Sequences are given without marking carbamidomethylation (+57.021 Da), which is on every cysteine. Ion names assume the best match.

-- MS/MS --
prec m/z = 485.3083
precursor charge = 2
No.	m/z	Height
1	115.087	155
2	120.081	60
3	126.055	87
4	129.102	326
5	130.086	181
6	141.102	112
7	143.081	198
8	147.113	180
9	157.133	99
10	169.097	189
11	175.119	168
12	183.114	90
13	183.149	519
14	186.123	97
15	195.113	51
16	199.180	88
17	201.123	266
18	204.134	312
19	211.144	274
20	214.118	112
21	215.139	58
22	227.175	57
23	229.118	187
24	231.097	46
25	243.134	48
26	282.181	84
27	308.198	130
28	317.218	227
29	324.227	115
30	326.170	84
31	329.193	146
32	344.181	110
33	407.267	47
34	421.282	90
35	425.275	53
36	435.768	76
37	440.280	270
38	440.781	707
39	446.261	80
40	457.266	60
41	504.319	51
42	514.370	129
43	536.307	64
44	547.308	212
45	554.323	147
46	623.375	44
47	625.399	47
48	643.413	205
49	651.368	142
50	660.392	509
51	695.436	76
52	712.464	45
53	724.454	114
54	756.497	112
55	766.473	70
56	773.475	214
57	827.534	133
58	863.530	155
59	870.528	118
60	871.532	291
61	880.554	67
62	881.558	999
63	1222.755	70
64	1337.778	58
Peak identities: 175.119 y1 +R, 514.370 y4 +LLL, 643.413 y5 +E, 756.497 y6 +L, 827.534 y7 +A, 143.081 b2 +AA, 214.118 b3 +A, 625.399 y5-H2O, 880.554 y8-H2O, 440.781 y8-H2O^2+, 115.087 a2, 186.123 a3
Best candidate: AAALELLLR, probability 99%
Explained intensity: 21%
Backbone bonds with an ion: 5 of 8
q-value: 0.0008
Observed mass: 968.602 Da
Residues whose order the peaks leave open: none

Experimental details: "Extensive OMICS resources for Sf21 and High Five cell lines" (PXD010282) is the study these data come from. The study's record names Spodoptera frugiperda and Trichoplusia ni. Experimental condition: strain: Sf21; material: cells; extract: tryptic peptides, high pH reversed-phase prefractionated; method: MaxQuant Andromeda peak list, HCD FTMS. Digestion: trypsin. Fragment peaks have been charge-reduced to 1+ wherever their charge could be determined.